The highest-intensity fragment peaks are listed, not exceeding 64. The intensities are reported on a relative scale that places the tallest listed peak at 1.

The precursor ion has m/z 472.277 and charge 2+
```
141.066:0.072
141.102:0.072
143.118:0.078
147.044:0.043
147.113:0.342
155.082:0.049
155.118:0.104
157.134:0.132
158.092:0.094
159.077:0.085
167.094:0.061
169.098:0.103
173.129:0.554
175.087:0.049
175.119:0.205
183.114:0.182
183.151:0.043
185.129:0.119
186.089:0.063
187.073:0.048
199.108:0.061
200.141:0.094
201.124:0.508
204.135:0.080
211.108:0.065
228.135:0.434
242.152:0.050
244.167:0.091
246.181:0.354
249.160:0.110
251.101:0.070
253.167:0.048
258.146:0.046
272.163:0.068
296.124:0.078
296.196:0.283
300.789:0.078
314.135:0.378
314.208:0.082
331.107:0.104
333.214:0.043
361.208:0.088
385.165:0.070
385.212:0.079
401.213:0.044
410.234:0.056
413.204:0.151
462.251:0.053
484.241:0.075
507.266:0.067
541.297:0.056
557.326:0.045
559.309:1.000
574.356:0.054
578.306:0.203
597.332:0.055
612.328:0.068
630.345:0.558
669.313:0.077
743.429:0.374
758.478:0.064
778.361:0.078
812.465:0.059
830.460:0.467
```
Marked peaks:
  141.102 int AP-CO
  147.113 y1
  157.134 int LA-CO
  169.098 int AP
  173.129 a2
  183.114 b2-H2O
  185.129 int LA
  199.108 int PT
  201.124 b2
  246.181 y2
  272.163 int SLA
  296.124 int PTD-H2O
  296.196 b3-H2O
  314.135 int PTD
  314.208 b3
  361.208 y3
  413.204 int PTDV
  462.251 y4
  541.297 y5-H2O
  559.309 y5
  630.345 y6
  743.429 y7
  830.460 y8
Candidate: LSLAPTDVK - very high, 99%
Modifications: none; Chemical formula: C42H74N10O14; Monoisotopic mass: 942.5386 Da; Backbone bonds with an ion: 8 of 8; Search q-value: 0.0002; Precursor neutral mass: 942.539 Da

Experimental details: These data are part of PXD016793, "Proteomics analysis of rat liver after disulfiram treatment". Source organism: Rattus norvegicus. The sample: strain: Sprague-Dawley; material: liver; treatment: none (standard diet alone); dose: 0 mg/kg body weight; medium: standard diet; time: 12 weeks. Protein cleavage by trypsin. Peptides were fragmented with HCD and the spectra were recorded on Q Exactive.